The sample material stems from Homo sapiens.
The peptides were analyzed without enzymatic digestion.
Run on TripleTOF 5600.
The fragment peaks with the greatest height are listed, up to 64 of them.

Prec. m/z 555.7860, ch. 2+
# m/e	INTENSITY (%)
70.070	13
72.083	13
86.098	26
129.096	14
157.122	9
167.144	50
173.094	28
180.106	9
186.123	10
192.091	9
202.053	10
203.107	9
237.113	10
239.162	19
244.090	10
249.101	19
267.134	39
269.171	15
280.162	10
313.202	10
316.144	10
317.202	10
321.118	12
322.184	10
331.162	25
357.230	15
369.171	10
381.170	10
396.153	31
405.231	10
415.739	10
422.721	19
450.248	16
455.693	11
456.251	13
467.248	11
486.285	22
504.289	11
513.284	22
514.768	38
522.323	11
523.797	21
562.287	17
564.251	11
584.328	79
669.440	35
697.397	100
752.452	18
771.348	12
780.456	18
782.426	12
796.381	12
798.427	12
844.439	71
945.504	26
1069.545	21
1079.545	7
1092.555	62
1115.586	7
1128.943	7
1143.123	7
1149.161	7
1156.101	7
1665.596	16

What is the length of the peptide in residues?
It contains 10 residues.

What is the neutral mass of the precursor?
Take the m/z, subtract 1.00728, multiply what remains by 2, and you get 1109.557 Da.

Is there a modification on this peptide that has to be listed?
Yes, this peptide carries oxidation on M8.

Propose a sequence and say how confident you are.
REVAGALM(+15.99)TF (0.99)

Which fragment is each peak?
  697.397 b7
  584.328 b6
  844.439 b8
  267.134 y2
  396.153 y3-18
  945.504 b9
  86.098 immonium L/I
  513.284 b5
  422.721 b8^2
  357.230 a3
  456.251 b4
  72.083 immonium V

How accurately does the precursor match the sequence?
Computed m/z 555.7842, giving +3.2 ppm error.